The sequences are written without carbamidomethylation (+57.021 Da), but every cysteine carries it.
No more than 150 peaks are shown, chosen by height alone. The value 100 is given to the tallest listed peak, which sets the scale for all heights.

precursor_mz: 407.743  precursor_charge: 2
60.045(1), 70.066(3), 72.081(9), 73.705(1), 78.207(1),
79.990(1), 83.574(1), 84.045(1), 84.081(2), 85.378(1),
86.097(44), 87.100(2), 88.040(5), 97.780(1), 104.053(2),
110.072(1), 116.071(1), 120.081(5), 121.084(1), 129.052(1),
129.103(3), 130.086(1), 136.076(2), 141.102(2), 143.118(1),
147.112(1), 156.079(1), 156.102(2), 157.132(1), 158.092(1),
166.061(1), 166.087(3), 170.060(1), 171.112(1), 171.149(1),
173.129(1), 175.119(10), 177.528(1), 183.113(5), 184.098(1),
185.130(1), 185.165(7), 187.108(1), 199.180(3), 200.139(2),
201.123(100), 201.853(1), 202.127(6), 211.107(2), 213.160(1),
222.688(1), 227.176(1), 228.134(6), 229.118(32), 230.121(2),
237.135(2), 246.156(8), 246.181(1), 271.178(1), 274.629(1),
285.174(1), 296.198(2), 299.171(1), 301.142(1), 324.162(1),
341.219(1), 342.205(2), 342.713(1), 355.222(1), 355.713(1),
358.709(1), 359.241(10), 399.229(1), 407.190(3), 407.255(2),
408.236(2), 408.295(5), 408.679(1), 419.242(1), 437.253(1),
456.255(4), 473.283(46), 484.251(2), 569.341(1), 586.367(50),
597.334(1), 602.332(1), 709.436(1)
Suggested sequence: DLLNIAR (confidence 0.98)
Elemental formula: C35H63N11O11
Matched intensity: 79%
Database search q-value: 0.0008
Order not shown by the fragments: D1-L2
Peak labels:
175.119  y1+
246.156  y2+
359.241  y3+
473.283  y4+
586.367  y5+
229.118  b2+
342.205  b3+
158.092  y1-NH3+
456.255  y4-NH3+
285.174  y5-NH3++
211.107  b2-H2O+
88.040  a1+
201.123  a2+
399.229  prec-NH3++
157.132  internal-IA-CO
185.130  internal-IA
199.180  internal-LL-CO
200.139  internal-LN-CO
227.176  internal-LL
228.134  internal-LN
299.171  internal-NIA
341.219  internal-LLN
86.097  imm L/I
87.100  imm L/I 13C
202.127  a2+ 13C
230.121  b2+ 13C

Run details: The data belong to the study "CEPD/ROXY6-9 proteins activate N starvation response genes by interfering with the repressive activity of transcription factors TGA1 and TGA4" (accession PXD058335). The origin of the sample is Arabidopsis thaliana. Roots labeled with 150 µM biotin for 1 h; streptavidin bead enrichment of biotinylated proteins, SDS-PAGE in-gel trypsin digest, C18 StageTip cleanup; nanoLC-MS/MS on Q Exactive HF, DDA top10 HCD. Sample conditions: strain: Col-0; material: root; treatment: biotin 150 µM, 1 h; extract: streptavidin pull-down of biotinylated proteins. The digestion used trypsin. MS used: Q Exactive HF. These are deconvoluted peaks, so an ion of higher charge, the precursor included, can appear at its 1+ m/z.